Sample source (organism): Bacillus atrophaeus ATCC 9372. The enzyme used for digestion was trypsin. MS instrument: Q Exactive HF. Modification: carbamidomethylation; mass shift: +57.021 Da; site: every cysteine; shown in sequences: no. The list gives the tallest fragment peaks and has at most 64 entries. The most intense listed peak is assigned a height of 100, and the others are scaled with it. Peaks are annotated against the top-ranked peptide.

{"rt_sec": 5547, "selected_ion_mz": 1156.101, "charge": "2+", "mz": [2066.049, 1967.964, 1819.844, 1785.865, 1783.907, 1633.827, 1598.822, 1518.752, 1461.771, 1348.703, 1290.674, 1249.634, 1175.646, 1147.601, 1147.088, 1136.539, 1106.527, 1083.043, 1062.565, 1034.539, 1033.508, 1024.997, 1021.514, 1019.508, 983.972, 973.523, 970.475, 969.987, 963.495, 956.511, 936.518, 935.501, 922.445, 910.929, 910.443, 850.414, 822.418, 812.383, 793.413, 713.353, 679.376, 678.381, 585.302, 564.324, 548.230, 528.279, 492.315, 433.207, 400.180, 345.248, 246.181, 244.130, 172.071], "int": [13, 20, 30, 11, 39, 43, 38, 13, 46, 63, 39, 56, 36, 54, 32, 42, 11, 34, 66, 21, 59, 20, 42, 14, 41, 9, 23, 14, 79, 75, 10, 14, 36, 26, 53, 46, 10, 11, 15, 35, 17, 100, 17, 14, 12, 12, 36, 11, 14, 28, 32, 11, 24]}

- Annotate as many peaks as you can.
  * 246.181 = y2 +VK
* 345.248 = y3 +V
* 492.315 = y4 +F
* 678.381 = y6 +GE
* 793.413 = y7 +D
* 922.445 = y8 +E
* 1021.514 = y9 +V
* 1136.539 = y10 +D
* 1249.634 = y11 +L
* 1348.703 = y12 +V
* 1461.771 = y13 +I
* 1598.822 = y14 +H
* 1783.907 = y16 +GQ
* 956.511 = y17^2+ +K
* 172.071 = b2 +GN
* 400.180 = b4 +ID
* 528.279 = b5 +K
* 585.302 = b6 +G
* 713.353 = b7 +Q
* 850.414 = b8 +H
* 963.495 = b9 +I
* 1062.565 = b10 +V
* 1175.646 = b11 +L
* 1290.674 = b12 +D
* 1633.827 = b15 +VED
* 910.443 = b17^2+ +GE
* 983.972 = b18^2+ +F
* 1033.508 = b19^2+ +V
* 1083.043 = b20^2+ +V
* 1024.997 = b19-NH3^2+
* 822.418 = a8
* 935.501 = a9
* 1147.088 = precursor-H2O^2+
* 1147.601 = precursor-NH3^2+
* 244.130 = DK internal
* 433.207 = GEFV internal

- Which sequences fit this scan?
  GNIDKGQHIVLDVEDGEFVVK, 99%